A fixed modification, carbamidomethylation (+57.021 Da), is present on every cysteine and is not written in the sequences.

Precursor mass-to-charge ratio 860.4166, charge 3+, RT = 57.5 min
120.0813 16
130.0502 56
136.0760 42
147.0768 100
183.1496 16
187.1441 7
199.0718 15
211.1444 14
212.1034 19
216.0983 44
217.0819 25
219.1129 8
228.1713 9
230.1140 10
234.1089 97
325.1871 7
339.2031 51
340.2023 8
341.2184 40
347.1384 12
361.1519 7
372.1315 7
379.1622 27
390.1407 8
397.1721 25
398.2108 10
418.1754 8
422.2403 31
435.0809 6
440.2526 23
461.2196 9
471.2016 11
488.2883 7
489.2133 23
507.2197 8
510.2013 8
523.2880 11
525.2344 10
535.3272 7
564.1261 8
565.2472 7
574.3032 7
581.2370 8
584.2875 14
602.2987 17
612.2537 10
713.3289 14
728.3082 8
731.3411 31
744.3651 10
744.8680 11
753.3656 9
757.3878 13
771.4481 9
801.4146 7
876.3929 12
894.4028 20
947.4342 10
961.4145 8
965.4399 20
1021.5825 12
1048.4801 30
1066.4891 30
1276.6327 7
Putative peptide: AGTCVLEYATPLQTLFAMSQYSQ [99%]
Formula: C114H175N27O37S2
Error: +7.6 ppm
Intensity explained: 77%
Bonds covered: 14 of 22
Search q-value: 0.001
Source protein: Stimulator of interferon genes protein (STING1, Q86WV6)
Residues: 254-276
Species: Homo sapiens
Specificity: one end was not made by the enzyme
Interpreted peaks:
120.0813,immonium F
130.0502,y1-NH3
136.0760,immonium Y
147.0768,y1
183.1496,internal PL-CO
211.1444,internal PL
212.1034,b3-H2O
216.0983,y2-H2O
217.0819,y2-NH3
219.1129,internal FA
230.1140,b3
234.1089,y2
339.2031,internal PLQ
347.1384,internal MSQ
361.1519,internal TCV
372.1315,b4-H2O
379.1622,y3-H2O
390.1407,b4
397.1721,y3
418.1754,internal GTCV
440.2526,internal TPLQ
461.2196,a5
471.2016,b5-H2O
489.2133,b5
507.2197,y4-H2O
510.2013,internal MSQY
525.2344,y4
574.3032,a6
584.2875,b6-H2O
602.2987,b6
713.3289,b7-H2O
731.3411,b7
876.3929,b8-H2O
894.4028,b8
947.4342,b9-H2O
961.4145,y8
965.4399,b9
1048.4801,b10-H2O
1066.4891,b10
1276.6327,b12

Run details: Taxon: Homo sapiens. Recorded for this sample: strain: BT-549; material: cells; genotype: Flag-STING expression; treatment: anti-Flag immunoprecipitation. The peptides result from digestion with trypsin. Spectra were acquired by HCD fragmentation; the instrument was LTQ Orbitrap Elite.